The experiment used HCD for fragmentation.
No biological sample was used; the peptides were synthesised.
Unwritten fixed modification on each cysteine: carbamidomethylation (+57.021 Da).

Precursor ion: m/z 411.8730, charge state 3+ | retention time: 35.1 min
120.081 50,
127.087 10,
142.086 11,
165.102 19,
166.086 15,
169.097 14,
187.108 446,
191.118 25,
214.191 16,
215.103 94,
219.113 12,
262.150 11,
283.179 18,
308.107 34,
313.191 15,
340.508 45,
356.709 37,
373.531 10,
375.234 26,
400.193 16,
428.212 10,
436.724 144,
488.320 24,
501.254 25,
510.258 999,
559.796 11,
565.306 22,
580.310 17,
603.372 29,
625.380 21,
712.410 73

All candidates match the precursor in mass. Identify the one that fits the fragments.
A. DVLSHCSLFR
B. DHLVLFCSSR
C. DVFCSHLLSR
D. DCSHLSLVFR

C, DVFCSHLLSR. For the b and y ions, the match counts are 3 for A, 2 for B, 11 for C and 1 for D.

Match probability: 99%
Annotated peaks: {"120.081": "immonium F", "187.108": "a2", "215.103": "b2", "262.150": "y2", "308.107": "int FC", "313.191": "y5 2+", "340.508": "y8 3+", "356.709": "y6 2+", "373.531": "y9 3+", "375.234": "y3", "428.212": "y7-NH3 2+", "436.724": "y7 2+", "488.320": "y4", "501.254": "y8-H2O 2+", "510.258": "y8 2+", "559.796": "y9 2+", "625.380": "y5", "712.410": "y6"}